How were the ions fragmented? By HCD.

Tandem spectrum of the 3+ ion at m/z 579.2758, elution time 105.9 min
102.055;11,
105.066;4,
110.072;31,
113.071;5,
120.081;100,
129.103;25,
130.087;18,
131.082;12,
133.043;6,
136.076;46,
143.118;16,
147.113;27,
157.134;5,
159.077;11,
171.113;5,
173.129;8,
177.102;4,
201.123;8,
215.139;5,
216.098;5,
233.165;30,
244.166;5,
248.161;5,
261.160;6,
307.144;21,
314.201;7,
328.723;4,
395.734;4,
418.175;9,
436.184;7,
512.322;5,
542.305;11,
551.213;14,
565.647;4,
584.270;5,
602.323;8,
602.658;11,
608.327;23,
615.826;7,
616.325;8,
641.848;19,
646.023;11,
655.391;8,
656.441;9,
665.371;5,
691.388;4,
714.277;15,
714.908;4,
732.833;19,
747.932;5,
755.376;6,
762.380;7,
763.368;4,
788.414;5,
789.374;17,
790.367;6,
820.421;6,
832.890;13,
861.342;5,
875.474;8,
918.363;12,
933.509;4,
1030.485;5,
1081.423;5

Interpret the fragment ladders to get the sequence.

The 3+ precursor ion, m/z 579.2758, has neutral mass 1734.806 Da.

y series, read from the C-terminus, beginning at water plus a proton (19.018):
y1 147.113: +128.095 = K
y2 307.144: +160.031 = C(+57.02)
y3 436.184: +129.040 = E
y4 551.213: +115.029 = D
y5 714.277: +163.064 = Y
y6 861.342: +147.065 = F
y7 918.363: +57.021 = G
y8 1081.423: +163.060 = Y
Last y ion to MH+: 654.39 = a stretch of undetermined residues

Series: b; read from: N-terminus; start: a proton (1.007):
b2 159.077: +158.070 = possibly A + S, or G + T (order not shown)
b? 542.305: +383.228 = a stretch of undetermined residues
b? 655.391: +113.086 = L/I
b? 875.474: +220.083 = possibly G + Y (order not shown)

Together the steps give {158.070}{383.228}LYGFYDEC(cam)K, with each open stretch written as its mass. Leu and Ile weigh the same, so both are written L.

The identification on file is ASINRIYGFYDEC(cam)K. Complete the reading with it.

AS weighs 158.069, for the gap of 158.070.
INR weighs 383.228, for the gap of 383.228.
Total: 1734.804 Da calculated, 1734.806 Da from the precursor.

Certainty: 99%
Matched peaks: y1 (147.113) | y2 (307.144) | y3 (436.184) | y4 (551.213) | y5 (714.277) | y6 (861.342) | y7 (918.363) | y8 (1081.423) | y11^2+ (732.833) | y12^2+ (789.374) | y13^2+ (832.890) | b2 (159.077) | b5 (542.305) | b6 (655.391) | b8 (875.474) | y1-H2O (129.103) | y1-NH3 (130.087) | y3-H2O (418.175) | a2 (131.082) | a3 (244.166) | int(SI-CO) (173.129) | int(SI) (201.123) | imm E (102.055) | imm F (120.081) | imm C(cam) (133.043) | imm Y (136.076)